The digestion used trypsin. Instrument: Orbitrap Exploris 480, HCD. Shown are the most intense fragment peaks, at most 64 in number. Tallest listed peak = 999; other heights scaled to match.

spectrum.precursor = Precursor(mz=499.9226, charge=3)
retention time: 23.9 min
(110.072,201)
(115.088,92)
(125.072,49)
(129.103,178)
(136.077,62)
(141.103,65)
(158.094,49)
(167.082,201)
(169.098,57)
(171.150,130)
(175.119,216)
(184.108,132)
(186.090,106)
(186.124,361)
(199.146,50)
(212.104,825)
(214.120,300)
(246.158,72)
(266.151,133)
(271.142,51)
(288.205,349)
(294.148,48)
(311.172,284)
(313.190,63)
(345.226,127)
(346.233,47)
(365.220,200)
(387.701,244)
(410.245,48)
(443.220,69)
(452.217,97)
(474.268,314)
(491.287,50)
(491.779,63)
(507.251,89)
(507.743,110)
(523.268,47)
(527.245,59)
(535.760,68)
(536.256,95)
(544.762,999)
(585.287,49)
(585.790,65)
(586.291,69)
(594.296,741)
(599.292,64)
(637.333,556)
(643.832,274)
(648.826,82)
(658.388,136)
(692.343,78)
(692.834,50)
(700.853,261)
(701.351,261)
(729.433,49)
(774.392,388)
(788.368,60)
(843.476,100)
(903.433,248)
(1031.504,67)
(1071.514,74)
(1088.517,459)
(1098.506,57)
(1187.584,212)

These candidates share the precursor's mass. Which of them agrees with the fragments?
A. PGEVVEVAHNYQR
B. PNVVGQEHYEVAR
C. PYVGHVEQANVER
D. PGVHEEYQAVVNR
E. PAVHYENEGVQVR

Candidate B. b and y ions with a match: 3 for A, 19 for B, 2 for C, 2 for D and 3 for E.

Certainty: secure
Annotated peaks:
ion	m/z
y9^2+	544.762
b2	212.104
y10^2+	594.296
y5	637.333
y9	1088.517
y6	774.392
int. NV-CO	186.124
y4	474.268
int. NV	214.120
b3	311.172
y11^2+	643.832
y12^2+ iso1	701.351
y12^2+	700.853
y7	903.433
y6^2+	387.701
y1	175.119
y10	1187.584
H immonium	110.072
a2	184.108
int. VV-CO	171.150
y3	345.226
int. GQ	186.090
y7^2+	452.217
y12-NH3^2+	692.343
y2	246.158
y10-H2O^2+ iso2	586.291
y7-H2O^2+	443.220
y9-H2O^2+	535.760
y8	1031.504
y10-H2O^2+ iso1	585.790
int. NVV	313.190
Y immonium	136.077
int. VV	199.146
y1-NH3	158.094
y10-H2O^2+	585.287
b4	410.245
b3-NH3	294.148